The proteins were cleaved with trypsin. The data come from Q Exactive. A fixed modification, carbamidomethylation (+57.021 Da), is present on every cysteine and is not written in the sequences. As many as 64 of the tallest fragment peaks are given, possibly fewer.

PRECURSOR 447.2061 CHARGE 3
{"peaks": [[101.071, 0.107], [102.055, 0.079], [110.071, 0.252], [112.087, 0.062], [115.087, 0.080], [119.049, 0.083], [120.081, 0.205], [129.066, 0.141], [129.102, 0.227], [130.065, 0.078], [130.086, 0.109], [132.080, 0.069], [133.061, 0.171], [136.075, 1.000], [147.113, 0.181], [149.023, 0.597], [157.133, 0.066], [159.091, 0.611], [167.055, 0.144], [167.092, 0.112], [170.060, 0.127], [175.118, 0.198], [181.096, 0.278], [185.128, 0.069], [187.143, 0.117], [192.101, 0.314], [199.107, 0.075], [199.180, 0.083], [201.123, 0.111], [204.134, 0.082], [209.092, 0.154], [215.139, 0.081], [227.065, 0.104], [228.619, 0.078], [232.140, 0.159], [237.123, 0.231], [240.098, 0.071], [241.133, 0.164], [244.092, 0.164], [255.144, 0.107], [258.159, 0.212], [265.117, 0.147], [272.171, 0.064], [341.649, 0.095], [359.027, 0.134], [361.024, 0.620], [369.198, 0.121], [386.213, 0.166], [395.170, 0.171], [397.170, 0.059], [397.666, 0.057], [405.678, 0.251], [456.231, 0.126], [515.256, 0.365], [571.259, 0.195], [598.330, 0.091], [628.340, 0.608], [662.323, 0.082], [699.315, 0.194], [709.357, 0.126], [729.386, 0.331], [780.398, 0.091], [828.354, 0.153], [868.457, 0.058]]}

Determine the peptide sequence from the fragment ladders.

Neutral mass 1338.596 Da (precursor m/z 447.2061, 3+).

y fragments, read from the C-terminus, starting with one water and one proton (19.018):
y1 175.118: +156.100 = R
y2 232.140: +57.022 = G
y3 369.198: +137.058 = H
y4 456.231: +87.033 = S
y5 571.259: +115.028 = D
y6 699.315: +128.056 = Q
y7 828.354: +129.039 = E
Gap from the last y ion to MH+: 511.25 = a gap (residues unknown)

Partial sequence: [511.25 Da]EQDSHGR.

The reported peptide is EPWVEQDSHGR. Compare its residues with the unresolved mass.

511.25 Da is EPWV, whose residues add up to 511.243.
Peptide mass: 1338.595 Da (calculated).

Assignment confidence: 99%
Ions assigned: 101.071 (Imm-Q), 102.055 (a1), 110.071 (Imm-H), 112.087 (Imm-R-NH3), 159.091 (Imm-W), 175.118 (y1), 199.107 (a2), 209.092 (b2-H2O), 228.619 (y4^2+), 232.140 (y2), 341.649 (y6-NH3^2+), 369.198 (y3), 395.170 (b3-H2O), 405.678 (y7-H2O^2+), 456.231 (y4), 571.259 (y5), 699.315 (y6), 828.354 (y7)